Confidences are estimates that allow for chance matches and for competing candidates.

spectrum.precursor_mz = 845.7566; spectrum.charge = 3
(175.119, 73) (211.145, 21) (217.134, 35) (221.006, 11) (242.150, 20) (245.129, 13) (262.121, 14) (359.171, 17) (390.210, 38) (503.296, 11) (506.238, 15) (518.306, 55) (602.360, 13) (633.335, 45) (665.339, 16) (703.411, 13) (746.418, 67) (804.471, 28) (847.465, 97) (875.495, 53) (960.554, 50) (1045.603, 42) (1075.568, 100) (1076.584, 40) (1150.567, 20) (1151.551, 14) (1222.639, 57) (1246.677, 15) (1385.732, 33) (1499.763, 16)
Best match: IPFNFASSATNYFDLTLDNTKR [0.99]
PTMs: none
Elemental formula: C115H171N29O36
Calculated mass: 2534.2442 Da
Precursor error: +1.5 ppm
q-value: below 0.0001
Neutral mass: 2534.248 Da
Identified fragments: y1 at 175.119, b2 at 211.145, internal PF-28 at 217.134, internal PF at 245.129, internal FN at 262.121, internal PFN at 359.171, internal PFNF at 506.238, y4 at 518.306, y5 at 633.335, y6 at 746.418, y7 at 847.465, y8 at 960.554, y9 at 1075.568, b11 at 1150.567, y10 at 1222.639, y11 at 1385.732, y12 at 1499.763

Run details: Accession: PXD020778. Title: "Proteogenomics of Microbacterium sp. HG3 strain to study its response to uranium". Taxonomy: Microbacterium sp. Proteins were subjected to digestion with trypsin. Recorded on Q Exactive HF.